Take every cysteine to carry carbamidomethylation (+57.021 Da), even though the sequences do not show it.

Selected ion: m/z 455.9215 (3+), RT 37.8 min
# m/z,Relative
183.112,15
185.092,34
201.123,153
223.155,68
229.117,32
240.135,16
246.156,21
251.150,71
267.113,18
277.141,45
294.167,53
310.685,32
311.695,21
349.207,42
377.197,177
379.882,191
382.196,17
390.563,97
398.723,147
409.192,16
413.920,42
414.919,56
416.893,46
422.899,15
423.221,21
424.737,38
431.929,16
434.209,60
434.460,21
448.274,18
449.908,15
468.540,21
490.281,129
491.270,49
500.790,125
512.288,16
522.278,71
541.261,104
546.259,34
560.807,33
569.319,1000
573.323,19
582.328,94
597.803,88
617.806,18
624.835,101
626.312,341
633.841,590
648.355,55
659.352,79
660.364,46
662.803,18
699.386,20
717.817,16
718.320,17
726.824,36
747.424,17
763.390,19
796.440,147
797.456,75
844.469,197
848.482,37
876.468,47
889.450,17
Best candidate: VQ[+0.9840]HRPSGLIMAR
Certainty: 99%
Also possible: none found
Elemental formula: C58H100N20O16S | Monoisotopic mass: 1364.7347 Da | Matched intensity: 56% | Cleavages seen: 9 of 11 | Source protein: Dual specificity mitogen-activated protein kinase kinase 2 (MAP2K2, P36507) | Position in protein: 89-100 | Species: Homo sapiens
What each peak is: int PS at 185.092; a2 at 201.123; b2 at 229.117; y2 at 246.156; int HR at 294.167; y3 at 377.197; y10 3+ at 379.882; b7 2+ at 382.196; y11 3+ at 422.899; y4 at 490.281; y9 2+ at 500.790; b4 at 522.278; y10 2+ at 569.319; y11-H2O 2+ at 624.835; y11 2+ at 633.841; y7 at 747.424; b7 at 763.390; y8 at 844.469; b8 at 876.468

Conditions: The biological material was derived from Homo sapiens. Recorded for this sample: run type: fraction series; material: cell lysate tryptic digest; method: 2D SCX-RP UHPLC-MS/MS, long gradients; fraction: SCX 500 mM salt step. Enzyme: trypsin. Peptides were fragmented with HCD.